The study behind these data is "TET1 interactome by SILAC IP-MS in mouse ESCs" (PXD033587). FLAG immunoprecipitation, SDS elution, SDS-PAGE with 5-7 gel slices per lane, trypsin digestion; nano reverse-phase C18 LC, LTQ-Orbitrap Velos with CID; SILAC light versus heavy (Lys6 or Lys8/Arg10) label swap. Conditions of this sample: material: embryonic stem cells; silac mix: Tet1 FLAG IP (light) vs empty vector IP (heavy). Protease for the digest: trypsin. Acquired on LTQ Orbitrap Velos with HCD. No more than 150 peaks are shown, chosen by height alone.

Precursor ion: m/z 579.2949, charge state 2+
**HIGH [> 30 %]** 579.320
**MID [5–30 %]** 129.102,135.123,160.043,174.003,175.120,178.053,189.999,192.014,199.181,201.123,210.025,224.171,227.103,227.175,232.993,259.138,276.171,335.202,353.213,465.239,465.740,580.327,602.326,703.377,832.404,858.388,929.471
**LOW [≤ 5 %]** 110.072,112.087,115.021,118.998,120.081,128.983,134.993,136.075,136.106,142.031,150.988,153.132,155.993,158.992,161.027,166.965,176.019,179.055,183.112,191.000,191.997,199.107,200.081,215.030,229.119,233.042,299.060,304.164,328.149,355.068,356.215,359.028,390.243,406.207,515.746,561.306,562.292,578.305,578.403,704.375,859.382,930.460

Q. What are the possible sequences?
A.
  EVPETPDSKR [99%]

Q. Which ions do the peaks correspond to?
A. 112.09 is immonium R-NH3, 175.12 is y1, 201.12 is a2, 229.12 is b2, 328.15 is PET internal, 390.24 is y3, 465.24 is y8 2+, 465.74 is y8 2+ isotope, 602.33 is y5, 703.38 is y6, 704.38 is y6 isotope, 929.47 is y8

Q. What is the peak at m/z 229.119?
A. The peak at m/z 229.119 is the ion b2, which here means the first 2 residues (EV), charge 1+.

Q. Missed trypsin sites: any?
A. missed=1; after K9.